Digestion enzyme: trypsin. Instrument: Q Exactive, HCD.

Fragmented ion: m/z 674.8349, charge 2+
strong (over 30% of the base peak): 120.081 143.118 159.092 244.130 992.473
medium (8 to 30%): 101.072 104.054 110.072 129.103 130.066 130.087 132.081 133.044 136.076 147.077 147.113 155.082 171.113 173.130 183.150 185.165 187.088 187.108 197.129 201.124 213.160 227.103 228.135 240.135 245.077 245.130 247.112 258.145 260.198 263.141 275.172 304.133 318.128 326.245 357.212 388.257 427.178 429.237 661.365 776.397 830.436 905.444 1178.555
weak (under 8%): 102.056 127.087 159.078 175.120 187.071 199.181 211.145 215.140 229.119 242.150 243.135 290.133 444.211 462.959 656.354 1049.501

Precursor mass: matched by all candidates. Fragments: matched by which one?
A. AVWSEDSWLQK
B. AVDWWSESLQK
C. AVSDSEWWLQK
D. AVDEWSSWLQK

A: AVWSEDSWLQK. Totals of matched b and y ions: 9 for A, 5 for B, 6 for C and 6 for D.

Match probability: 99%
Labelled peaks: 159.092 (imm(W)), 143.118 (a(2)), 992.473 (y(8)), 147.113 (y(1)), 129.103 (y(1)-H2O), 171.113 (b(2)), 101.072 (imm(Q)), 258.145 (y(2)-NH3), 1178.555 (y(9)), 905.444 (y(7)), 130.087 (y(1)-NH3), 776.397 (y(6)), 661.365 (y(5)), 275.172 (y(2)), 388.257 (y(3)), 102.056 (imm(E))